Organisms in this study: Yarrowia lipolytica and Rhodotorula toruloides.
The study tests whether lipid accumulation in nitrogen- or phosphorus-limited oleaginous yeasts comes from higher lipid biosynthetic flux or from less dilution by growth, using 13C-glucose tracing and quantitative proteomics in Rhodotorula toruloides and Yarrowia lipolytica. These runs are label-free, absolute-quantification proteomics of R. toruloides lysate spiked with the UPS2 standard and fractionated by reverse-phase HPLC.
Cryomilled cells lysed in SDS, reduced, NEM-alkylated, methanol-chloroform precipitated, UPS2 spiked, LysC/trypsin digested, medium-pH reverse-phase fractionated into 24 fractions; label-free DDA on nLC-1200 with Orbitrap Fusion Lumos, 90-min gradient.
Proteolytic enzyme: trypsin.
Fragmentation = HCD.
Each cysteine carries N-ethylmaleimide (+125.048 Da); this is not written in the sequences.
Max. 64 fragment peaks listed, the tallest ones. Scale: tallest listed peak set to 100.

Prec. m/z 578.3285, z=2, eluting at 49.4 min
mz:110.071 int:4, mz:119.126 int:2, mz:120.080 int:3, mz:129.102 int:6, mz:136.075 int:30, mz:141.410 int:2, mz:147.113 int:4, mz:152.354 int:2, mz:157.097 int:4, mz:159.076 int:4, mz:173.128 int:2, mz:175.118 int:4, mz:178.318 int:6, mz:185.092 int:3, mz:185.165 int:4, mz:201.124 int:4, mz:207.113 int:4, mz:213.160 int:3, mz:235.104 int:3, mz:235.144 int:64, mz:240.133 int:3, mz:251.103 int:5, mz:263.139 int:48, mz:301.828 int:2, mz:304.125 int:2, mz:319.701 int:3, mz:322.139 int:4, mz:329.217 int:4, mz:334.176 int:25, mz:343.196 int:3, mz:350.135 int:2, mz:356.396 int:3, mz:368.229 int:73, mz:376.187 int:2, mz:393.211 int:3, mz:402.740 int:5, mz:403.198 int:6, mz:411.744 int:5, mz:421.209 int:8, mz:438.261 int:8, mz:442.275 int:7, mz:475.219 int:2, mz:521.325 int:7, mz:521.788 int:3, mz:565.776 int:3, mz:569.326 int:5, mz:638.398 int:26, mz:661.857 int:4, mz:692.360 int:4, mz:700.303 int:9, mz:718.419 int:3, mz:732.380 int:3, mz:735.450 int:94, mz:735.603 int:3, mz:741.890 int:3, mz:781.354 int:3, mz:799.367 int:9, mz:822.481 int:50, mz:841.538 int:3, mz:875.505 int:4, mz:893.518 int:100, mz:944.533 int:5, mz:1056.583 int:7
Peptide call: VYASPPVGPLR - 99%
PTMs: none
Chemical formula: C54H86N14O14
Monoisotopic mass: 1154.6448 Da
Matched intensity: 82%
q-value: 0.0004
From protein: Putative N6-adenine methyltransferase-domain containing protein (FGENESH: predicted gene_10.313, A0A0K3CMB5)
Measured neutral mass: 1154.642 Da
Fragment ions: 175.118 y1+, 442.275 y4+, 638.398 y6+, 319.701 y6++, 735.450 y7+, 368.229 y7++, 822.481 y8+, 411.744 y8++, 893.518 y9+, 1056.583 y10+, 263.139 b2+, 334.176 b3+, 421.209 b4+, 718.419 y7-NH3+, 402.740 y8-H2O++, 875.505 y9-H2O+, 438.261 y9-H2O++, 403.198 b4-H2O+, 235.144 a2+, 393.211 a4+, 569.326 p-H2O++, 129.102 int. VG-CO, 157.097 int. VG, 159.076 int. AS, 185.092 int. SP, 322.139 int. YAS, 136.075 Y immonium